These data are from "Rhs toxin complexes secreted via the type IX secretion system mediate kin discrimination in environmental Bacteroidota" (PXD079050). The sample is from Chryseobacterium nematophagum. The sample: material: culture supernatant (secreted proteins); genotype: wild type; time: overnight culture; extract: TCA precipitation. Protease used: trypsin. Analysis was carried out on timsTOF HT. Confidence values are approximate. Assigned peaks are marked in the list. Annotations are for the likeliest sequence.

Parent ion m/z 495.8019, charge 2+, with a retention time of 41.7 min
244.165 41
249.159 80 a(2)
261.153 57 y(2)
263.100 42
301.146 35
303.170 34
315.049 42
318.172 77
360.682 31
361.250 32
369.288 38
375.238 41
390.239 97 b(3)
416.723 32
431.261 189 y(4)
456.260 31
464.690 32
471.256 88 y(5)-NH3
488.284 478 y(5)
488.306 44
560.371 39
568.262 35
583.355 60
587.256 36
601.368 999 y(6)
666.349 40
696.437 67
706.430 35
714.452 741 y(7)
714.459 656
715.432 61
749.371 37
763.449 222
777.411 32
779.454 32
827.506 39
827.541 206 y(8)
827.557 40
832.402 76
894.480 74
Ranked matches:
1. YLIIGLGNK | 99%
PTMs: none
Calculated monoisotopic mass: 989.5910 Da
Mass error: -1.7 ppm
Cleavages seen: 6 of 8
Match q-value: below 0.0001
Source protein: Peptidyl-tRNA hydrolase (pth, A0A3M7LHF1)
Protein's organism: Chryseobacterium nematophagum
Residues the ladder does not order: L6-G7, N8-K9